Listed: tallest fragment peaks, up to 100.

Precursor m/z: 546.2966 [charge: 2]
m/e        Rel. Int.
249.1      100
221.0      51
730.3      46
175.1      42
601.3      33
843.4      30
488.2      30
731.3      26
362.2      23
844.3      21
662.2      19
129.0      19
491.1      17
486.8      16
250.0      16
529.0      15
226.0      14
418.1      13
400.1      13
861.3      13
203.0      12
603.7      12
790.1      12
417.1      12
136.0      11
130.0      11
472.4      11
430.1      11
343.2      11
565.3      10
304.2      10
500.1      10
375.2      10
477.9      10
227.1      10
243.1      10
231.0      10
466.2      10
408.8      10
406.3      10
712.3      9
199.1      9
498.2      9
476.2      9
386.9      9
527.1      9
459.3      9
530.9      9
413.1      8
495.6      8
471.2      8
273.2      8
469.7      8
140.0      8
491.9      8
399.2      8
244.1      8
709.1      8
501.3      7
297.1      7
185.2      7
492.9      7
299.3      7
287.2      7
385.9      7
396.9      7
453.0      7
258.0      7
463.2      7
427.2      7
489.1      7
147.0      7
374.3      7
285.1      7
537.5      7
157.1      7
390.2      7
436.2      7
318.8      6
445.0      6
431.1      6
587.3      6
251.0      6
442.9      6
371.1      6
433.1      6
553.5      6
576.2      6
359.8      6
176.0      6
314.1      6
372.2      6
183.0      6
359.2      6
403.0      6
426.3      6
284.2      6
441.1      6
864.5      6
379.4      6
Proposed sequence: [-17.0265]-QHIELALER (high)
Mods: ammonia loss on the N-terminus; Elemental formula: C48H78N14O15; Calculated mass: 1090.5771 Da; Error: +1.4 ppm; Matched intensity: 43%
Ion assignments:
157.1  y1-H2O
175.1  y1
221.0  a2
231.0  b2-H2O
249.1  b2
304.2  y2
362.2  b3
399.2  y3-H2O
417.1  y3
463.2  a4
471.2  y4-NH3
488.2  y4
489.1  y4 isotope
491.1  b4
576.2  a5
587.3  b5-NH3
601.3  y5
712.3  y6-H2O
730.3  y6
731.3  y6 isotope
843.4  y7
844.3  y7 isotope

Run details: The sample comes from Rattus norvegicus. Sample details: strain: Sprague Dawley; material: ventral tegmental area tissue; extract: RIPA lysate, SDS-PAGE in-gel trypsin digest. Mass spectrometer: Orbitrap Fusion Lumos. Fragment tolerance: 0.5 m/z.